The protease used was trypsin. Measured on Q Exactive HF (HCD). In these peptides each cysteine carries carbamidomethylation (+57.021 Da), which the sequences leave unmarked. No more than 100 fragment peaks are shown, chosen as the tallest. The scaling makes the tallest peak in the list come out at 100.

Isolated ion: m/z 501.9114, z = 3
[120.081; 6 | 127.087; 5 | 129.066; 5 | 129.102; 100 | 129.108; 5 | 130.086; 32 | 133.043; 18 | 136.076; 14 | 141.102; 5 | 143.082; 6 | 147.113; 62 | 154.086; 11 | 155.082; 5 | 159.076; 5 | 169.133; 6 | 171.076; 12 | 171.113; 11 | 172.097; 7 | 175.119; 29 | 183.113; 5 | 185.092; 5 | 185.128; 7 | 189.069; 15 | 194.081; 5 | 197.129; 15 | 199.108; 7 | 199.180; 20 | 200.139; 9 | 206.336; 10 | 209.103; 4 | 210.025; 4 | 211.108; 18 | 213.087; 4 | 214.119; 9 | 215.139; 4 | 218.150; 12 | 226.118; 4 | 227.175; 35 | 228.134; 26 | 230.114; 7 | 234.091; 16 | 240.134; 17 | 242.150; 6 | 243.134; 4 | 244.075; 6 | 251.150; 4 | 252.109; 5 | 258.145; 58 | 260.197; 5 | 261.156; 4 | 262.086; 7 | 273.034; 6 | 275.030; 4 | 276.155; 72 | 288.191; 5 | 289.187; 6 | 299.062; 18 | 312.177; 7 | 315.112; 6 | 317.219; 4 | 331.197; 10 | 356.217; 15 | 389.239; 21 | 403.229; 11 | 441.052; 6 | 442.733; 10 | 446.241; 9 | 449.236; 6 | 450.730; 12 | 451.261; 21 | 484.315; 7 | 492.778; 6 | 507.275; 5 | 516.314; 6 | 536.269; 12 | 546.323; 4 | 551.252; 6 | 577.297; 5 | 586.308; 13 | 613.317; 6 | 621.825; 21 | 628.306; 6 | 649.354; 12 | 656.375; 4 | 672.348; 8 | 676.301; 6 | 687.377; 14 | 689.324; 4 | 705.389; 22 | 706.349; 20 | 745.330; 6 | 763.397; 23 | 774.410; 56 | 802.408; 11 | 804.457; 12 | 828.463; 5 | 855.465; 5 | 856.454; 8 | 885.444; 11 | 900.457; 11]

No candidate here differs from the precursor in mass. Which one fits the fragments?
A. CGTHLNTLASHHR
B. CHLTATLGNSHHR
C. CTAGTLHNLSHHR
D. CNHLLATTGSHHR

(C)

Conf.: 0.99
Peak assignments: a1 (133.04), y1 (175.12), a2 (234.09), b2-18 (244.08), b2 (262.09), y2 (312.18), b3-18 (315.11), y3 (449.24), y7(2+) (450.73), y8(2+) (507.28), y4 (536.27), y10-18(2+) (577.30), y10(2+) (586.31), y11-17(2+) (613.32), y11(2+) (621.83), y5 (649.35), y12(2+) (672.35), y6 (763.40), y7 (900.46)